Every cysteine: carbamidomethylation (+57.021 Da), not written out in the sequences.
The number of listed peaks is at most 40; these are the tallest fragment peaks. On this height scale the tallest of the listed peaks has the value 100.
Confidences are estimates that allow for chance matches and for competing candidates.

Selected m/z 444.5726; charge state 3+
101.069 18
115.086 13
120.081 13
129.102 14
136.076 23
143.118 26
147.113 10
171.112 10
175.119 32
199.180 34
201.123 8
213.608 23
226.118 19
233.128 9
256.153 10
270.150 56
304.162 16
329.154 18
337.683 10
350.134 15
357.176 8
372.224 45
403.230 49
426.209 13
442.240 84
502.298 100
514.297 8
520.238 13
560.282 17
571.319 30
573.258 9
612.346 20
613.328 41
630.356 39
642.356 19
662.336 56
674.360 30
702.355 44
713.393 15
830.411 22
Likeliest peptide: AVDAYVAAGAAPQK
Match confidence: strong
Precursor mass error: +5.9 ppm | Matched intensity: 21% | Bonds covered: 9 of 13 | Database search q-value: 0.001 | From protein: chitinase (SMACR_07398, A0A8S8ZNH4) | Species: Sordaria macrospora | Precursor neutral mass: 1330.696 Da
Marked peaks:
129.102	y1-H2O
136.076	imm Y
143.118	a2
147.113	y1
171.112	b2
357.176	b4
372.224	y3
514.297	y5
520.238	b5
571.319	y6
642.356	y7
713.393	y8

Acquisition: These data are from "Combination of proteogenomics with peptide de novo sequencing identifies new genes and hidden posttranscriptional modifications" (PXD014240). The biological material was derived from Sordaria macrospora. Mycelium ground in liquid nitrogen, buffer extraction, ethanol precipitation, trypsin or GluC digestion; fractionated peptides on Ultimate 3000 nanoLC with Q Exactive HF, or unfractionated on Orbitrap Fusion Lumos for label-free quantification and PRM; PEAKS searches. Recorded for this sample: strain: R19027 (wild type); genotype: wild type; genome: PRJNA391581; material: mycelium; time: 7 days; medium: BMM liquid medium; method: trypsin digestion, pH 8. Cleavage enzyme: trypsin.